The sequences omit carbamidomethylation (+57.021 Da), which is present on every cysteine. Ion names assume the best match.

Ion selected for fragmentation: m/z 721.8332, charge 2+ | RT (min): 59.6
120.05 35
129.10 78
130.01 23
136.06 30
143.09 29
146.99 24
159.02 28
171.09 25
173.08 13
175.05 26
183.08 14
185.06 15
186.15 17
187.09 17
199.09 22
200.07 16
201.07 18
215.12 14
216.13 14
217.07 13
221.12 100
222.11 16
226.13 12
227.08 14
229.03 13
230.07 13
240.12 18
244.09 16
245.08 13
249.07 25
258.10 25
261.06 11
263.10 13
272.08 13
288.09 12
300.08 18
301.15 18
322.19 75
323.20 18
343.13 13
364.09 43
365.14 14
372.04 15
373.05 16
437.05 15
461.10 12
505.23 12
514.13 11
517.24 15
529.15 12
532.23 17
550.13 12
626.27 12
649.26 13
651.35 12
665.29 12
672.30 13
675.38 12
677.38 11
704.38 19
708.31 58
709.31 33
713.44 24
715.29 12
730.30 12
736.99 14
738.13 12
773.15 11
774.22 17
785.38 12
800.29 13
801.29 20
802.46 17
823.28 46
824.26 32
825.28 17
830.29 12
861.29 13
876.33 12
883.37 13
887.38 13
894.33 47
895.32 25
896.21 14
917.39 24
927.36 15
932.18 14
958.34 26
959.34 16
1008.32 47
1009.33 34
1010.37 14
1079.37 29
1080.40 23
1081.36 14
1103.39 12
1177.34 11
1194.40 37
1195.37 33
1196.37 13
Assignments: 175.05 = y1; 322.19 = y2; 437.05 = y3; 550.13 = y4; 651.35 = y5; 708.31 = y6; 823.28 = y7; 894.33 = y8; 1008.32 = y9; 1079.37 = y10; 1194.40 = y11; 249.07 = b2; 364.09 = b3; 774.22 = b8-H2O; 1103.39 = b11-H2O; 221.12 = a2; 532.23 = y4-H2O or b5-NH3; 876.33 = y8-H2O or b9-NH3; 120.05 = Imm-F; 365.14 = b3 iso1; 709.31 = y6 iso1; 895.32 = y8 iso1; 1009.33 = y9 iso1; 1080.40 = y10 iso1; 1195.37 = y11 iso1
Likeliest peptide: TFDANADGTIDFR (prob. 0.99)
Modified residues: none; Calculated mass: 1441.6474 Da; Error: +3.1 ppm; Protein match: EF-hand domain-containing protein (A0A913YF21); Observed mass: 1441.652 Da; Residues whose order the peaks leave open: T1-F2

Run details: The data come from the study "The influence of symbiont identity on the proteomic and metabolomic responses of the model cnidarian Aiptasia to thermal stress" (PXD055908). The sample is from Exaiptasia diaphana. Experimental condition: material: host tissue fraction (symbionts removed). Digestion of the proteins employed trypsin. Setup: Orbitrap Fusion Lumos, HCD. Expect fragment mass errors of up to 0.5 m/z.